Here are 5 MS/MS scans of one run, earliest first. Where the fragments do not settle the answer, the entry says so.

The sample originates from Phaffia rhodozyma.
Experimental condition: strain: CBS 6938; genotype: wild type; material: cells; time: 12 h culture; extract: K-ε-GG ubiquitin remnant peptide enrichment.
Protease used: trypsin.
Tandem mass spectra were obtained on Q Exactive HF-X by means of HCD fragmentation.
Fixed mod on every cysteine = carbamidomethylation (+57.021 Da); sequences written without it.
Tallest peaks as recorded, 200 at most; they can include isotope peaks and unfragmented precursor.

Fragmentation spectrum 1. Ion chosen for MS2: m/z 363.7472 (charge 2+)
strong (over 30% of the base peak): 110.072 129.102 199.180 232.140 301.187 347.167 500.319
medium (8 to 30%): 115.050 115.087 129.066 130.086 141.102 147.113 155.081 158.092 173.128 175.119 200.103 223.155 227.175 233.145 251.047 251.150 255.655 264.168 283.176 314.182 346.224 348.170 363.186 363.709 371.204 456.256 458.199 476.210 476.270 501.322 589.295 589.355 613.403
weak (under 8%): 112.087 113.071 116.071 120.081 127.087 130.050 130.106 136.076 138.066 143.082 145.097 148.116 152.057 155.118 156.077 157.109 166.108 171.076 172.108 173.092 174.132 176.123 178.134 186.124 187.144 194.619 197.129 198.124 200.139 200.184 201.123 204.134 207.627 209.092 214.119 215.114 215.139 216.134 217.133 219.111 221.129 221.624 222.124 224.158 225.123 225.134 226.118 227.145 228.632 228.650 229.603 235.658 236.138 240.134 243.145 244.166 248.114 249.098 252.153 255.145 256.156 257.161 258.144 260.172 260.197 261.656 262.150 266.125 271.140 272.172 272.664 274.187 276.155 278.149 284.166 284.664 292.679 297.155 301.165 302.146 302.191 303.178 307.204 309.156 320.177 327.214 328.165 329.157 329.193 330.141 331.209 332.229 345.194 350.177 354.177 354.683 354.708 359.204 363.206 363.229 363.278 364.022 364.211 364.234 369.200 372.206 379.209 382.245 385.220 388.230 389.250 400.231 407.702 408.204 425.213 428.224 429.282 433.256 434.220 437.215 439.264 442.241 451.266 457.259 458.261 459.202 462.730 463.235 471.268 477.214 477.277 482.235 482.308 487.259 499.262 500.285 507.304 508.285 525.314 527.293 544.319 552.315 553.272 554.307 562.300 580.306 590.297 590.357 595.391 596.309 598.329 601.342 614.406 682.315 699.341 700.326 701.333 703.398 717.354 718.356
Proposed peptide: IIAKPGK
Reliability: firm, 98%
Source protein: Dimeric alpha-beta barrel (A0A0F7SMF1)
Order taken from the database: none
Ions assigned: y1 at 147.113, y2 at 204.134, y3 at 301.187, y4 at 429.282, y5 at 500.319, y6 at 613.403, y6++ at 307.204, b2 at 227.175, y1-H2O at 129.102, y1-NH3 at 130.086, y2-H2O at 186.124, y3-H2O at 283.176, a2 at 199.180, y1-H2O M+1 at 130.106, y1 M+1 at 148.116, a2 M+1 at 200.184, y3 M+1 at 302.191, y5 M+1 at 501.322, y6 M+1 at 614.406

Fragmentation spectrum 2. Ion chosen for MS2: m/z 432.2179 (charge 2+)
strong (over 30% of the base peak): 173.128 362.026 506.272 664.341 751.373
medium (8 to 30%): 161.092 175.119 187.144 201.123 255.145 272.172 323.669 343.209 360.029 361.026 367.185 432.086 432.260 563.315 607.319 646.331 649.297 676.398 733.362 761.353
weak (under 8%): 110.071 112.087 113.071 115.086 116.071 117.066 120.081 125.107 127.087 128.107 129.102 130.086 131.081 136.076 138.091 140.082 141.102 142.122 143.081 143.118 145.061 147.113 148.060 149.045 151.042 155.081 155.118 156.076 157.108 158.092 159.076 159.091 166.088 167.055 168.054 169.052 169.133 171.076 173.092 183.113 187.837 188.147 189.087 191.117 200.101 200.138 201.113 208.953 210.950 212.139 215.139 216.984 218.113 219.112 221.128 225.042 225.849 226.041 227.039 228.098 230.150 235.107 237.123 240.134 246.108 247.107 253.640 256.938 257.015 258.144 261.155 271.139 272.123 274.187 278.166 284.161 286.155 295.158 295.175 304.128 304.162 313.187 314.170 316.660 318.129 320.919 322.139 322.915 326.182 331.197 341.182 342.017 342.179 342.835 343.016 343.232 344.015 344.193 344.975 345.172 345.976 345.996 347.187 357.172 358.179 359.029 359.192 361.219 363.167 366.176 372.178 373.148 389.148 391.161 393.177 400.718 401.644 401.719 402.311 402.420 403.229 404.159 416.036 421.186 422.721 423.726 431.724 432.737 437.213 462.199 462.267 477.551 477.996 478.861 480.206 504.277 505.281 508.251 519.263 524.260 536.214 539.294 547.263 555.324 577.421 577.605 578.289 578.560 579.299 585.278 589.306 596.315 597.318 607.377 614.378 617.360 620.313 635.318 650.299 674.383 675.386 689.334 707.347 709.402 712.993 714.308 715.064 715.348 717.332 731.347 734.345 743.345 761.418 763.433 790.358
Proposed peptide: TILDCNK
Reliability: fair, 70%
Ions assigned: y1 at 147.113, y2 at 261.155, y3 at 421.186, y4 at 536.214, y5 at 649.297, b2 at 215.139, y1-H2O at 129.102, y1-NH3 at 130.086, y3-NH3 at 404.159, a2 at 187.144, a2 M+1 at 188.147, y5 M+1 at 650.299
Likely co-fragmented peptide: TSGLTVER, charge 2, m/z 431.74; its peaks: y1 at 175.119, b2 at 189.087, b3 at 246.108, y2 at 304.162, b4 at 359.192, y3 at 403.229, y4 at 504.277, y5 at 617.360, y6 at 674.383, y7 at 761.418

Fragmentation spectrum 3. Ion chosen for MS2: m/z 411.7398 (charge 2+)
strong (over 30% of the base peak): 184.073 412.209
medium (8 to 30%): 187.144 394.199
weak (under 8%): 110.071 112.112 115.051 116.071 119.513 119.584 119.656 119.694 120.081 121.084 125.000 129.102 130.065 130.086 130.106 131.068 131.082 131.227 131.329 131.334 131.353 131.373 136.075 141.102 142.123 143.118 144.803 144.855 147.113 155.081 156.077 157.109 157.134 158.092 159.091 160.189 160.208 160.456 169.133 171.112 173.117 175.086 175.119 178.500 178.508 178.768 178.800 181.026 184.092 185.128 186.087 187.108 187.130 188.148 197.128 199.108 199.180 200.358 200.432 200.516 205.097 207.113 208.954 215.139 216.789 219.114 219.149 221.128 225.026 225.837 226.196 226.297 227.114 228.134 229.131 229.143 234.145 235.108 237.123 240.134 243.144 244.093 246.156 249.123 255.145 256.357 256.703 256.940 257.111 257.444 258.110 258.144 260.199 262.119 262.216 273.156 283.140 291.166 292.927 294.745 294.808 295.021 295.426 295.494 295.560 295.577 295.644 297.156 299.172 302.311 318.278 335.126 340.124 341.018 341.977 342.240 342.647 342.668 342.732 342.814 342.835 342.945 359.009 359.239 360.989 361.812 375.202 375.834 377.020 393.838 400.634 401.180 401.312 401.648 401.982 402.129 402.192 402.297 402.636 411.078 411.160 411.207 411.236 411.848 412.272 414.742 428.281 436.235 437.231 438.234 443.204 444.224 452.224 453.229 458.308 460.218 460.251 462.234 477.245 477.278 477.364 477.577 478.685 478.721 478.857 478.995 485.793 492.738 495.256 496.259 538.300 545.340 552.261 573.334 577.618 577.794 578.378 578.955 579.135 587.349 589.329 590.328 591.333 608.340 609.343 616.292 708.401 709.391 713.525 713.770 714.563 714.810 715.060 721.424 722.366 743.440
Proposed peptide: unidentified

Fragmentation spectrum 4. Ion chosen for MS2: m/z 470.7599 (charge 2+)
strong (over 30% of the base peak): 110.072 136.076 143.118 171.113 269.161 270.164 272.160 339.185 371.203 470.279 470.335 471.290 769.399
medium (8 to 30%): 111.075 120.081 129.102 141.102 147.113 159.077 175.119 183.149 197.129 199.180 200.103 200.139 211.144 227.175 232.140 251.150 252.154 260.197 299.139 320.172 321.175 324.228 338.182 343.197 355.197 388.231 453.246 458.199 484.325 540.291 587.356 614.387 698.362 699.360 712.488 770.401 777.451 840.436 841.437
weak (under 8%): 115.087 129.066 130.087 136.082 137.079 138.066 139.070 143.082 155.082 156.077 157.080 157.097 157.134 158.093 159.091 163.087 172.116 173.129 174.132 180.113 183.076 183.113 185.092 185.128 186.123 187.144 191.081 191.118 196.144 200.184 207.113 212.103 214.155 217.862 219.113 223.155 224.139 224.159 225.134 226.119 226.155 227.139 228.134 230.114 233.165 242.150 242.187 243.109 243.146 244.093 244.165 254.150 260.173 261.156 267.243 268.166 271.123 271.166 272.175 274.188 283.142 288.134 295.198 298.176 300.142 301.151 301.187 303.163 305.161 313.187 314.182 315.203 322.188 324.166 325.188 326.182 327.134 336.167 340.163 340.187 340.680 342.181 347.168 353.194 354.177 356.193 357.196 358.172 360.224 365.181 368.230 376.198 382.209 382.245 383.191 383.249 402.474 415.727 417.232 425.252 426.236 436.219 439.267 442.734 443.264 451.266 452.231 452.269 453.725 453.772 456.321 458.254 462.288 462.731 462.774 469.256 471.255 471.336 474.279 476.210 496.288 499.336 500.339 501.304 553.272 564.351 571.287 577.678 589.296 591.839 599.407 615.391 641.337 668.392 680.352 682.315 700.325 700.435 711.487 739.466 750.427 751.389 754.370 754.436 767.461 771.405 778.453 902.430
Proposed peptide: YYLISGPK
Reliability: good, 90%
Source protein: p-loop containing nucleoside triphosphate hydrolase (A0A0F7SVJ4)
Order taken from the database: I4-S5
Ions assigned: y1 at 147.113, y2 at 244.165, y3 at 301.187, y5 at 501.304, y6 at 614.387, y7 at 777.451, b2 at 327.134, y1-H2O at 129.102, y1-NH3 at 130.087, y2-H2O at 226.155, y2-NH3 at 227.139, y5-H2O++ at 242.150, a2 at 299.139, imm(Y) at 136.076, imm(Y) M+1 at 137.079, a2 M+1 at 300.142, y6 M+1 at 615.391, y7 M+1 at 778.453

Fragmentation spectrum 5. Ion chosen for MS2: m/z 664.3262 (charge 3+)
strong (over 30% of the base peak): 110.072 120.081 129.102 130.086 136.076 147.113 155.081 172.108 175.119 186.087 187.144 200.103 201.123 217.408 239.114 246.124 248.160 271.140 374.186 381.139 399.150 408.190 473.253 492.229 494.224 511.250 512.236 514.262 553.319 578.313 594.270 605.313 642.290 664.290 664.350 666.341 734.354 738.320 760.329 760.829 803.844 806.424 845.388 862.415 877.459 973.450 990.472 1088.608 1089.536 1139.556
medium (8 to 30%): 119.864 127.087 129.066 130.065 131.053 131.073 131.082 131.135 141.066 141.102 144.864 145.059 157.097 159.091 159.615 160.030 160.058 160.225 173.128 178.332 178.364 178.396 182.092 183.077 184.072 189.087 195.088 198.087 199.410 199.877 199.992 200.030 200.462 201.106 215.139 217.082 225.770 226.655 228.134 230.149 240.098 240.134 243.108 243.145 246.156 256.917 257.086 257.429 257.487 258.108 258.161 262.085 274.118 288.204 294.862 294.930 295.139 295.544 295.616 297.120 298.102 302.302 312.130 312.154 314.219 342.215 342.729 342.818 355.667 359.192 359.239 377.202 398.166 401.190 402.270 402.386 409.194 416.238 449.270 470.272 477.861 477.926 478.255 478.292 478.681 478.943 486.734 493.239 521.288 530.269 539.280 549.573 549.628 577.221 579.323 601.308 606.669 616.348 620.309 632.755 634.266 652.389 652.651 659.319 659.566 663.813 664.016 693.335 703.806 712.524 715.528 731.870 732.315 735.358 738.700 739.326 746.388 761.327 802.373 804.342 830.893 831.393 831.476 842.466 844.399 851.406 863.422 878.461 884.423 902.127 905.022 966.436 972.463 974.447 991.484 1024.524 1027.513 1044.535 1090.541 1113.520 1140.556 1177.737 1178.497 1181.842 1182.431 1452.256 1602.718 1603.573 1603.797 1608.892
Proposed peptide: QADTIMK[GG]VQQELDETK
Reliability: good, 90%
Source protein: Synaptobrevin homolog YKT6 (A0A0F7SPF2)
Order taken from the database: Q1-A2, D3-M6
Ions assigned: y1 at 147.113, y2 at 248.160, y3 at 377.202, y4 at 492.229, y5 at 605.313, y6 at 734.354, y7 at 862.415, y8 at 990.472, y9 at 1089.536, y10++ at 666.341, b2 at 200.103, y1-H2O at 129.102, y1-NH3 at 130.086, y2-H2O at 230.149, y3-H2O at 359.192, y7-H2O at 844.399, y7-NH3 at 845.388, y8-H2O at 972.463, y8-NH3 at 973.450, y8-H2O++ at 486.734, b2-H2O at 182.092, b2-NH3 at 183.077, b3-H2O at 297.120, b3-NH3 at 298.102, b4-H2O at 398.166, b4-NH3 at 399.150, b5-H2O at 511.250, b5-NH3 at 512.236, b6-H2O at 642.290, b7-H2O at 884.423, b10-H2O++ at 620.309, a2 at 172.108, internal K[GG]VQ at 470.272, internal MK[GG]V at 473.253, internal MK[GG]VQ at 601.308, y6 M+1 at 735.358, y7 M+1 at 863.422, y8-NH3 M+1 at 974.447, y8 M+1 at 991.484, y9 M+1 at 1090.541
Likely co-fragmented peptide: SWM[Oxidation]NVVWNM[Oxidation]K, charge 2, m/z 663.80; its peaks: b2 at 274.118, y3 at 408.190, y4 at 594.270, b5 at 634.266, y5 at 693.335